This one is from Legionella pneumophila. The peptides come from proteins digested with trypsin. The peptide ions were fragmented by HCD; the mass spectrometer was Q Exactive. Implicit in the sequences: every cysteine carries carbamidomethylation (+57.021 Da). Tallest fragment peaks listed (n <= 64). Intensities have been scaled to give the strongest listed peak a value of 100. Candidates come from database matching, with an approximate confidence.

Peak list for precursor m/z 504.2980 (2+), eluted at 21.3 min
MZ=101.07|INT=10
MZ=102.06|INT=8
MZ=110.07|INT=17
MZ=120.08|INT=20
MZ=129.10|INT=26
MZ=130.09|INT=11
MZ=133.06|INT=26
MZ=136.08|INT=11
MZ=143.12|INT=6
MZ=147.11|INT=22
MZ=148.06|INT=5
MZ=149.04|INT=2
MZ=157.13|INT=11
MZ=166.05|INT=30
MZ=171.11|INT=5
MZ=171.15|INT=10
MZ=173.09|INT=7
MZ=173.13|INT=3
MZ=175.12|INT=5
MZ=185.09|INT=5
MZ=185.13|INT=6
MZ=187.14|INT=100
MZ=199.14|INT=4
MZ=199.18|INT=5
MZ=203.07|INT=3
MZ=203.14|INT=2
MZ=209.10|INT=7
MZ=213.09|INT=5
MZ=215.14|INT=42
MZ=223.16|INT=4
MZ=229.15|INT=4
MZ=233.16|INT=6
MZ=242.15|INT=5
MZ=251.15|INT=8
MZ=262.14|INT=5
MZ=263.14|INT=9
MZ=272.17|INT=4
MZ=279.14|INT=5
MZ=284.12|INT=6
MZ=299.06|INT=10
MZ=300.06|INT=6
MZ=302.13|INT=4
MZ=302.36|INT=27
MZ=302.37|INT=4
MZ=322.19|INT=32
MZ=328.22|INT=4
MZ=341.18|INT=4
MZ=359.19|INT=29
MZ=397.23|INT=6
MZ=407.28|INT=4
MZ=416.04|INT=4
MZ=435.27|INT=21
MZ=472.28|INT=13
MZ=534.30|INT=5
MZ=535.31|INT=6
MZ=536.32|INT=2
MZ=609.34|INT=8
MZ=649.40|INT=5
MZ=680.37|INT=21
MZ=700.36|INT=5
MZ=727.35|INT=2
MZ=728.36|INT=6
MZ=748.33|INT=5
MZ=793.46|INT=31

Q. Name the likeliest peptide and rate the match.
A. TLIAHLPDK - firm, 99%

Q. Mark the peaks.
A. immonium H at 110.07, y1-H2O at 129.10, y1-NH3 at 130.09, y1 at 147.11, int IA-CO at 157.13, int PD-CO at 185.09, int IA at 185.13, a2 at 187.14, int AH at 209.10, int PD at 213.09, b2 at 215.14, int HL-CO at 223.16, int HL at 251.15, y2 at 262.14, int IAH at 322.19, b3 at 328.22, y3-H2O at 341.18, y3 at 359.19, y7^2 at 397.23, int LIAH at 435.27, y4 at 472.28, b5 at 536.32, y5 at 609.34, b6 at 649.40, y6 at 680.37, y7 at 793.46

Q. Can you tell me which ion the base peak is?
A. For m/z 187.14, the assignment is a2: the first 2 residues (TL), charge 1+, minus CO.